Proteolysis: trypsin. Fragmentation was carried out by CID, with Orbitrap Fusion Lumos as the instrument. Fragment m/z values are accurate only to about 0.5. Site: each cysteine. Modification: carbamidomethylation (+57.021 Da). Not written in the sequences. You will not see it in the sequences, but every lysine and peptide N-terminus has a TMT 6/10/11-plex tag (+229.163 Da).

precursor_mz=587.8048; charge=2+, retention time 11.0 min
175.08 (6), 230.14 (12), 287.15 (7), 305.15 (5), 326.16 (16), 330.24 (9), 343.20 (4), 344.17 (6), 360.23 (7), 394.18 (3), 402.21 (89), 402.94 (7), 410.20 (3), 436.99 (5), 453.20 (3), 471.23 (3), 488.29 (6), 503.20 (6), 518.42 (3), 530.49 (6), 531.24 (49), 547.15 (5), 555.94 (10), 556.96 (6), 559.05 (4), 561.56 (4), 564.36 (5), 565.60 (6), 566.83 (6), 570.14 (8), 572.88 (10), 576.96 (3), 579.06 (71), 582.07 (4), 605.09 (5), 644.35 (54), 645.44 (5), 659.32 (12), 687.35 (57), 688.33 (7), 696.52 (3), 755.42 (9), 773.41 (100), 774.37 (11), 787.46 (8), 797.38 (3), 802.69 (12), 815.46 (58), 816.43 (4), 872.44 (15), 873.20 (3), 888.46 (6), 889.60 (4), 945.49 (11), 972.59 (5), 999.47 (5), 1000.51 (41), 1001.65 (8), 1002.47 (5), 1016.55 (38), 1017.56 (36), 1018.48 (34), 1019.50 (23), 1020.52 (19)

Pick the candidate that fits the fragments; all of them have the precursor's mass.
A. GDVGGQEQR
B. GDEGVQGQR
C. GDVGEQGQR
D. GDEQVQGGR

B, i.e. GDEGVQGQR. Matched fragment ions of the b and y series: 7 for A, 13 for B, 11 for C and 9 for D.

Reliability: 0.99
Identified fragments:
175.08 → y1
360.23 → y3
488.29 → y4
644.35 → y6
773.41 → y7
888.46 → y8
287.15 → b1
402.21 → b2
531.24 → b3
687.35 → b5
815.46 → b6
872.44 → b7
1000.51 → b8
343.20 → y3-NH3
471.23 → y4-NH3
755.42 → y7-H2O
797.38 → b6-H2O
503.20 → a3
659.32 → a5
787.46 → a6
579.06 → precursor-H2O++
645.44 → y6 13C
688.33 → b5 13C
774.37 → y7 13C
816.43 → b6 13C
1001.65 → b8 13C